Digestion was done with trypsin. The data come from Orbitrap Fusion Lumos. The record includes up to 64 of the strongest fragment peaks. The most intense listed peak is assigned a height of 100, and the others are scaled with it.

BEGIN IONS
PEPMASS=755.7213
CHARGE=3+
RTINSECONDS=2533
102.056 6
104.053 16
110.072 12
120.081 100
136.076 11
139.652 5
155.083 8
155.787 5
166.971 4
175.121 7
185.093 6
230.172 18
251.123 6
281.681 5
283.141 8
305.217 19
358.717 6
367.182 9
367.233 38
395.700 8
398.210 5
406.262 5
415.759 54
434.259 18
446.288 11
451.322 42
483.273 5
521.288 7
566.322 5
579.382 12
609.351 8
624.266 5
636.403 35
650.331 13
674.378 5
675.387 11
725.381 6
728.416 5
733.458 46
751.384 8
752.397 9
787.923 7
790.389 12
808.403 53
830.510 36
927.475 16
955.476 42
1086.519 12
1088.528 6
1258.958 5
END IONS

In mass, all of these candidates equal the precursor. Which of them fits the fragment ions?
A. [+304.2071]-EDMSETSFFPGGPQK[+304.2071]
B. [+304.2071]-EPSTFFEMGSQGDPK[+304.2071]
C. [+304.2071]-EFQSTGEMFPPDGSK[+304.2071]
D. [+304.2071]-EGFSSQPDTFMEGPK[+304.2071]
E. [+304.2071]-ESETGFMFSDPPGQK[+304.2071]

Option E.

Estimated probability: 99%
Peaks accounted for:
| m/z | ion |
|---|---|
| 451.322 | y1 |
| 579.382 | y2 |
| 636.403 | y3 |
| 733.458 | y4 |
| 367.233 | y4²⁺ |
| 830.510 | y5 |
| 415.759 | y5²⁺ |
| 434.259 | b1 |
| 521.288 | b2 |
| 650.331 | b3 |
| 751.384 | b4 |
| 808.403 | b5 |
| 955.476 | b6 |
| 1086.519 | b7 |
| 281.681 | y2-NH3²⁺ |
| 358.717 | y4-NH3²⁺ |
| 790.389 | b5-H2O |
| 406.262 | a1 |
| 927.475 | a6 |
| 155.083 | internal PG |
| 283.141 | internal PGQ |
| 102.056 | immonium E |
| 104.053 | immonium M |
| 120.081 | immonium F |
| 305.217 | cleaved tag |